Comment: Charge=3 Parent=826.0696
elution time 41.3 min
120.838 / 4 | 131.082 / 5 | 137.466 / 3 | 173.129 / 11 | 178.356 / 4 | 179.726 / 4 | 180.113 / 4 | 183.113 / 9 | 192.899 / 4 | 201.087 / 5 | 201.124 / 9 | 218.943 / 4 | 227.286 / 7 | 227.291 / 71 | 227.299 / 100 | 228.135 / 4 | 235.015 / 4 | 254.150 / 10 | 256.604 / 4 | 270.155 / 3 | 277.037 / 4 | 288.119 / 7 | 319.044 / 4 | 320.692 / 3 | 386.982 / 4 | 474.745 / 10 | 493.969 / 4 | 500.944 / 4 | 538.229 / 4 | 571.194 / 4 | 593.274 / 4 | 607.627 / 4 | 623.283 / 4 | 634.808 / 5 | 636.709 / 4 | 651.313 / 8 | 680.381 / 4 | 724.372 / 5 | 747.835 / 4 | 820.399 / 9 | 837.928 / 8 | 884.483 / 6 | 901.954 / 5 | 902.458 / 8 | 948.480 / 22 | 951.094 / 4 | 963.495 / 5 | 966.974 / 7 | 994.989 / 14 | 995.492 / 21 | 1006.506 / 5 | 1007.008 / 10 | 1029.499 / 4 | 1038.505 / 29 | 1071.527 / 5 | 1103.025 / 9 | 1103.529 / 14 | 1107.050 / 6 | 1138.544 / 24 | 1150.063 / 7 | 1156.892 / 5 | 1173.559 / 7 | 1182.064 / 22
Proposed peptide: ISAESGEQVERVNEPSILEM(ox)SR 90%
Precursor error: -1.7 ppm
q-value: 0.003
Source protein: Apolipoprotein L1 (APOL1, O14791)
Protein positions: 310-331
Species: Homo sapiens
Observed mass: 2475.187 Da
Cleavage: one end was not made by the enzyme
Residues the ladder does not order: G6-E7, V9-E14, P15-I17, E19-R22
What each peak is:
120.838 / 4 <?> | 131.082 / 5 <?> | 137.466 / 3 <?> | 173.129 / 11 <a2> | 178.356 / 4 <?> | 179.726 / 4 <?> | 180.113 / 4 <?> | 183.113 / 9 <b2-H2O> | 192.899 / 4 <?> | 201.087 / 5 <?> | 201.124 / 9 <b2> | 218.943 / 4 <?> | 227.286 / 7 <?> | 227.291 / 71 <?> | 227.299 / 100 <?> | 228.135 / 4 <?> | 235.015 / 4 <?> | 254.150 / 10 <b3-H2O> | 256.604 / 4 <?> | 270.155 / 3 <?> | 277.037 / 4 <?> | 288.119 / 7 <internal SAE> | 319.044 / 4 <?> | 320.692 / 3 <?> | 386.982 / 4 <?> | 474.745 / 10 <y8 2+> | 493.969 / 4 <?> | 500.944 / 4 <?> | 538.229 / 4 <y4> | 571.194 / 4 <?> | 593.274 / 4 <?> | 607.627 / 4 <?> | 623.283 / 4 <?> | 634.808 / 5 <b12-NH3 2+> | 636.709 / 4 <?> | 651.313 / 8 <y5> | 680.381 / 4 <?> | 724.372 / 5 <?> | 747.835 / 4 <?> | 820.399 / 9 <precursor-NH3 3+> | 837.928 / 8 <y14 2+> | 884.483 / 6 <y8-CH4SO> | 901.954 / 5 <y15 2+> | 902.458 / 8 <y15 2+ isotope> | 948.480 / 22 <y8> | 951.094 / 4 <?> | 963.495 / 5 <?> | 966.974 / 7 <?> | 994.989 / 14 <y17 2+> | 995.492 / 21 <y17 2+ isotope> | 1006.506 / 5 <y18-CH4SO 2+> | 1007.008 / 10 <y18-CH4SO 2+ isotope> | 1029.499 / 4 <y18-H2O 2+> | 1038.505 / 29 <y18 2+> | 1071.527 / 5 <?> | 1103.025 / 9 <y19 2+> | 1103.529 / 14 <y19 2+ isotope> | 1107.050 / 6 <?> | 1138.544 / 24 <y20 2+> | 1150.063 / 7 <y21-CH4SO 2+> | 1156.892 / 5 <?> | 1173.559 / 7 <y10-H2O> | 1182.064 / 22 <y21 2+>

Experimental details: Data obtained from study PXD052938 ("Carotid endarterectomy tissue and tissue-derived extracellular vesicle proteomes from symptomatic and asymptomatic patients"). Sample species: Homo sapiens. Proteolysis: trypsin. Instrument = Orbitrap Exploris 480; fragmentation = HCD.